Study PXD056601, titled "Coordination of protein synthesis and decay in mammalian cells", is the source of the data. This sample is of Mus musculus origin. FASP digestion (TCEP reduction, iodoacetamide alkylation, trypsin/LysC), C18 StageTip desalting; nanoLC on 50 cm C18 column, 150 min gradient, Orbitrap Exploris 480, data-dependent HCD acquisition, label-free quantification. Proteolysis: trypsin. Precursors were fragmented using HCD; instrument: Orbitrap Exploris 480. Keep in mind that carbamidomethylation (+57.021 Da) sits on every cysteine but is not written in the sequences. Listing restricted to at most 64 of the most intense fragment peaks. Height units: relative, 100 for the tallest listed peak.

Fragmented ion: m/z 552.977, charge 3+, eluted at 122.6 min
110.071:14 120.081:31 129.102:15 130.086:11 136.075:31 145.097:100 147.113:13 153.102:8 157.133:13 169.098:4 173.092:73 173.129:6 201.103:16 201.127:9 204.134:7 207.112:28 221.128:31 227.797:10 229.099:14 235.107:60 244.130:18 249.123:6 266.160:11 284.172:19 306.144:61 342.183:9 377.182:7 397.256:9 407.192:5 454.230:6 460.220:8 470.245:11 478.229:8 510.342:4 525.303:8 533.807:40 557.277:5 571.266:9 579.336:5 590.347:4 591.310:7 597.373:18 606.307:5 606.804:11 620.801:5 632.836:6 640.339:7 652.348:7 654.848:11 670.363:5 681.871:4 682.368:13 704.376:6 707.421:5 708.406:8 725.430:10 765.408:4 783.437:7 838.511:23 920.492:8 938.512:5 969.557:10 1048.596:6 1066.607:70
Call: TAAYAIPMLQSLLHK
Probability correct: 0.99
Modified residues: none
Formula: C76H125N19O20S
Calculated monoisotopic mass: 1655.9069 Da
Explained intensity: 75%
Cleavages seen: 13 of 14
Organism: Mus musculus
Precursor neutral mass: 1655.909 Da
Order taken from the database: T1-A2
Fragment matches:
y1	147.113
y2	284.172
y3	397.256
y4	510.342
y5	597.373
y6	725.430
y7	838.511
y8	969.557
y9	1066.607
y9(2+)	533.807
y10(2+)	590.347
b2	173.092
b3	244.130
b4	407.192
b5	478.229
b6	591.310
y1-H2O	129.102
y1-NH3	130.086
y2-H2O	266.160
y6-H2O	707.421
y6-NH3	708.406
y9-H2O	1048.596
b5-H2O	460.220
a2	145.097
internal-PM-CO	201.103
internal-AY-CO	207.112
internal-PM	229.099
internal-AY	235.107
internal-AAY	306.144
internal-IPM	342.183
internal-AAYA	377.182
internal-PMLQ	470.245
internal-PMLQS	557.277
internal-PMLQSL	670.363
imm(H)	110.071
imm(Y)	136.075